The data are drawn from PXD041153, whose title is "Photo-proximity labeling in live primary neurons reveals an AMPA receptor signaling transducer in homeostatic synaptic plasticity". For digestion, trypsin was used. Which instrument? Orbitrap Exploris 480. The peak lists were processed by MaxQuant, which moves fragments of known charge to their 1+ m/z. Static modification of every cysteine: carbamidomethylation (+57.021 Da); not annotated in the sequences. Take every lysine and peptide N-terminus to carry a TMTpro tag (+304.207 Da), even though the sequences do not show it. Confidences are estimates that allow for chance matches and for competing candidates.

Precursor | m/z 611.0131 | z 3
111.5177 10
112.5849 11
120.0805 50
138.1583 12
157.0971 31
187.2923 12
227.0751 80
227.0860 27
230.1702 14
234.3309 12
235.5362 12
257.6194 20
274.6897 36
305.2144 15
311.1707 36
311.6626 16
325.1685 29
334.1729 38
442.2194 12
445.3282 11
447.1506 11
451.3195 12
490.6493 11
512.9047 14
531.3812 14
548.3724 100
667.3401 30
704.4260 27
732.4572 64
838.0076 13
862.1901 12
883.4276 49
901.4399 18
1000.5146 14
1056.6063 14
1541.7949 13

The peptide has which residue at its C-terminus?
Lysine (K).

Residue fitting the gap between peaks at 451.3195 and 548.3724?
The gap equals 97.0529 and corresponds to proline (P), which has a residue mass of 97.0528.

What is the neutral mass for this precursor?
By the relation M = (m/z − 1.00728) × 3, M is 1830.017 Da.

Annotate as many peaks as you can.
mz,ion
451.3195,y1 +K
548.3724,y2 +P
274.6897,y2(2+)
732.4572,y4 +PS
667.3401,b3 +M[+15.9949]NT
901.4399,b5 +FS
1000.5146,b6 +V
883.4276,b5-H2O
334.1729,internal FSV
120.0805,imm F
305.2144,tag ion

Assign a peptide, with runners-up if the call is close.
M[+15.9949]NTFSVVPSPK - 99%

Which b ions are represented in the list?
b3, b5 and b6.

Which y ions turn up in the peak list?
y1, y2 and y4.